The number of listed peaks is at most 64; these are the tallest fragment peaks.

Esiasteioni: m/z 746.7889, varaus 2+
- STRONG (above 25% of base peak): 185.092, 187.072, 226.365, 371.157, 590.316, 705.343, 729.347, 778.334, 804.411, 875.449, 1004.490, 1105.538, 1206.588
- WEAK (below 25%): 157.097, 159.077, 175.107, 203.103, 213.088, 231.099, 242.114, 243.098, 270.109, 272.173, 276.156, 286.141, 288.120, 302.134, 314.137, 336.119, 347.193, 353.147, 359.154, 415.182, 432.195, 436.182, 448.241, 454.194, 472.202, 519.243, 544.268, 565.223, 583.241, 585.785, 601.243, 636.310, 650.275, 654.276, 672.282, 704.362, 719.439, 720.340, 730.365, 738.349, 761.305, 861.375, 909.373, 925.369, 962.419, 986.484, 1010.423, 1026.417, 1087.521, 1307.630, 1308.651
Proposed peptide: GDYM(ox)TMQMSC(cam)PR (confidence 0.50) / GDYMTM(ox)QMSC(cam)PR (confidence 0.40)
The site of the modification is ambiguous.
Source protein: Insulin receptor substrate 1 (IRS1, P35568)
Location: 987-998
Ions assigned for the leading candidate: 272.173 -> y2 | 650.275 -> y5 | 778.334 -> y6 | 909.373 -> y7 | 1010.423 -> y8 | 336.119 -> b3 | 761.305 -> y6-NH3
Looks chimeric with: GETTTEAVDAATAEK (2+), giving 187.072 -> b2 | 276.156 -> y2 | 288.120 -> b3 | 347.193 -> y3 | 448.241 -> y4 | 590.316 -> y6 | 705.343 -> y7 | 804.411 -> y8 | 875.449 -> y9 | 1004.490 -> y10 | 1105.538 -> y11 | 1206.588 -> y12 | 1307.630 -> y13

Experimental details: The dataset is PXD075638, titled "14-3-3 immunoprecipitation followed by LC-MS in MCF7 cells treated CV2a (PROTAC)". Sample origin: Homo sapiens. The sample: strain: MCF7; material: cells; extract: pan-14-3-3 immunoprecipitation. The proteins underwent trypsin digestion. Instrument: Orbitrap Exploris 480, HCD.